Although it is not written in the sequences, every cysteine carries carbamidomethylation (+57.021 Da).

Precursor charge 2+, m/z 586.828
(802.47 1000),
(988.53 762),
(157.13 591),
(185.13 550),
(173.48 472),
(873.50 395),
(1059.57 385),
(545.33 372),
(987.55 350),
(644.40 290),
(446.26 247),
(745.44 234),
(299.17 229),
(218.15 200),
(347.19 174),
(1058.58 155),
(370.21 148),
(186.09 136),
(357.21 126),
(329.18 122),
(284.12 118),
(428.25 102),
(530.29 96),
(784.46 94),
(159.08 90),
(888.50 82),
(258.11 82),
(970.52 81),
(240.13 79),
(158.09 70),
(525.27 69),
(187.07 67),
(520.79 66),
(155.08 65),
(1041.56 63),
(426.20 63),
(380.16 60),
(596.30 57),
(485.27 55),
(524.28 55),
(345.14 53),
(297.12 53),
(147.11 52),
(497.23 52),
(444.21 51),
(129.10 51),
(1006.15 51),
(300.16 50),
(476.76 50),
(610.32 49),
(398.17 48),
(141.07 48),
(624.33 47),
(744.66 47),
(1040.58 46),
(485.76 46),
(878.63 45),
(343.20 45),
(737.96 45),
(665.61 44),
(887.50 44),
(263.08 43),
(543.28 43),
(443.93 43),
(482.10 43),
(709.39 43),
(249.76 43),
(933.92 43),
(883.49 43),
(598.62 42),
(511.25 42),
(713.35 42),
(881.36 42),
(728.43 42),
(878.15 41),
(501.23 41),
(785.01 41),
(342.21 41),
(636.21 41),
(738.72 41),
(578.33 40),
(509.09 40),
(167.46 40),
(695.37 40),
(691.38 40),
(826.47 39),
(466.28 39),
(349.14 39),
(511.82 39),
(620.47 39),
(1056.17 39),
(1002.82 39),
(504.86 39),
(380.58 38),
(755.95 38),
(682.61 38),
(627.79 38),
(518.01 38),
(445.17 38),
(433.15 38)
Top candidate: IAN(deam)AGTVVVEAK [99%]
Modified residues: deamidation on N3 | Theoretical neutral mass: 1171.6449 Da | Intensity explained: 60% | Cleavages seen: 11 of 11 | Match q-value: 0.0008 | Source protein: malate dehydrogenase (MDH2, P93106) | Species: Chlamydomonas reinhardtii | Neutral mass: 1171.641 Da | Order not shown by the fragments: none
Identified fragments: 129.10 is y1-H2O, 141.07 is internal-GT-H2O, 147.11 is y1, 157.13 is a2, 159.08 is internal-GT, 185.13 is b2, 187.07 is internal-AN(deam), 218.15 is y2, 258.11 is internal-AN(deam)A, 300.16 is b3, 329.18 is y3-H2O, 345.14 is internal-N(deam)AGT, 347.19 is y3, 357.21 is internal-GTVV, 428.25 is y4-H2O, 446.26 is y4, 485.76 is y10-H2O 2+, 511.25 is b6-H2O, 530.29 is y11 2+, 545.33 is y5, 610.32 is b7-H2O, 644.40 is y6, 709.39 is b8-H2O, 745.44 is y7, 784.46 is y8-H2O, 802.47 is y8, 826.47 is b9, 873.50 is y9, 970.52 is y10-H2O, 988.53 is y10, 1041.56 is y11-H2O, 1059.57 is y11

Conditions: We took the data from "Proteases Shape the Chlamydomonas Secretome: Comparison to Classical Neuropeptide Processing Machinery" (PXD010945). The biological source of the sample is Chlamydomonas reinhardtii. Sample details: material: soluble secretome of mating gametes; extract: SDS-PAGE gel slice, tryptic digest. The protease here was trypsin. Note that the data were acquired on Orbitrap Fusion with HCD fragmentation.